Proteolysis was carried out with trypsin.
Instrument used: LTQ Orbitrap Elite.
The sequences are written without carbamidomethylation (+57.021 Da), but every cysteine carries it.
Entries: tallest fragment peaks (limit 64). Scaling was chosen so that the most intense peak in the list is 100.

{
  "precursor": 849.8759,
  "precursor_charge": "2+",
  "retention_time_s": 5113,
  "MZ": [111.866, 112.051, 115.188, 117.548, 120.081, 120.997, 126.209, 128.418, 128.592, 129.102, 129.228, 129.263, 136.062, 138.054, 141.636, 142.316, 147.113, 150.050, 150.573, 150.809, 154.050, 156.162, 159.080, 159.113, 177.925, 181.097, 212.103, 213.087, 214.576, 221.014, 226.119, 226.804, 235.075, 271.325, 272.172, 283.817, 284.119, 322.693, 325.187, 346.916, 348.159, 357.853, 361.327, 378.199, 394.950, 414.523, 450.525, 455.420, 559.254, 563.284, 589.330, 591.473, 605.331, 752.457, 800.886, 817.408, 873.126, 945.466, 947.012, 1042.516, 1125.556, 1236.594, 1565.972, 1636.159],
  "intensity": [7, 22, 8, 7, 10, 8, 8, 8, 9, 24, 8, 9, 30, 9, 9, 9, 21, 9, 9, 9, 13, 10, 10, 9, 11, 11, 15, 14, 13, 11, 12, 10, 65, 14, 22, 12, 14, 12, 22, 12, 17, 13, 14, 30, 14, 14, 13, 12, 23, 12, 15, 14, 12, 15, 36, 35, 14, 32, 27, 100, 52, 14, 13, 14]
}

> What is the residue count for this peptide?
Residues: 15.

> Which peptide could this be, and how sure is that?
SM[+15.9949]LQT[+79.9663]PPDQNLSGSK - 99%

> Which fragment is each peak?
- y1+, 147.113
- y4+, 378.199
- y6+, 605.331
- y9+, 945.466
- y10+, 1042.516
- b2+, 235.075
- b3+, 348.159
- y1-H2O+, 129.102
- y11-H3PO4+, 1125.556
- y11-H3PO4++, 563.284
- b5-H3PO4+, 559.254
- prec-H3PO4++, 800.886

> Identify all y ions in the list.
y1, y4, y6, y9 and y10.

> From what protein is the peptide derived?
Serine/arginine repetitive matrix protein 2 (Srrm2, Q8BTI8), residues 969 to 983.

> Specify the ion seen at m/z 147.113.
m/z 147.113 is labelled y1+, which refers to the last residue (K), charge 1+.

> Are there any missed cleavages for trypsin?
Missed sites: 0.